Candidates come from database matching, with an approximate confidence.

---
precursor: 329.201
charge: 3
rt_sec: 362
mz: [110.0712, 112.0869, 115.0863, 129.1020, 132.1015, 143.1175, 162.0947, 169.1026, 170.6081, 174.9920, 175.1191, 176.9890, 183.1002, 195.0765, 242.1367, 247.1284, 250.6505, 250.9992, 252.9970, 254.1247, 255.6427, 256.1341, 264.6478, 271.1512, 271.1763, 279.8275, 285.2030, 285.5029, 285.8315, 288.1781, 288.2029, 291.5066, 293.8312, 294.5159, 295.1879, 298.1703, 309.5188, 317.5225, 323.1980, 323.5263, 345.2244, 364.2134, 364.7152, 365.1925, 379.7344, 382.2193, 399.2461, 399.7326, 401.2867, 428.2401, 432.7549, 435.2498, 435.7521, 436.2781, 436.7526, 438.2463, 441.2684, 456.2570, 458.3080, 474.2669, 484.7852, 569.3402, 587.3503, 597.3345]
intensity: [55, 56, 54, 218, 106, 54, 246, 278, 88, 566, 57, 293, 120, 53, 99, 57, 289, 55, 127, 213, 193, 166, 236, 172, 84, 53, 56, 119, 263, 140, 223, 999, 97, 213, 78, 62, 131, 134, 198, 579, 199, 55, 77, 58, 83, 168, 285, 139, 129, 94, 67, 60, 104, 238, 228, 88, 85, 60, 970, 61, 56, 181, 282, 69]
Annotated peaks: 132.1015: y1 +L, 288.2029: y2 +R, 401.2867: y3 +L, 458.3080: y4 +G, 587.3503: y5 +E, 436.2781: y7²⁺ +RK, 271.1512: b2 +NR, 399.2461: b3 +K, 264.6478: b4²⁺ +E, 271.1763: y2-NH3, 569.3402: y5-H2O, 254.1247: b2-NH3, 382.2193: b3-NH3, 255.6427: b4-H2O²⁺, 256.1341: b4-NH3²⁺, 323.1980: parent-H2O³⁺, 323.5263: parent-NH3³⁺, 456.2570: internal EGLR, 112.0869: imm(R-NH3)
Plausible peptides:
1. NRKEGLRL (near certain)
Calculated monoisotopic mass: 984.5829 Da; Share of listed intensity explained: 41%; Order not fixed by the main ion series: none

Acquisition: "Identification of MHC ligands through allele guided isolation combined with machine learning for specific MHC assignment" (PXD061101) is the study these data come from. The material is from Homo sapiens. Sample preparation did not include digestion with a protease. Instrument: Q Exactive; fragmentation: HCD.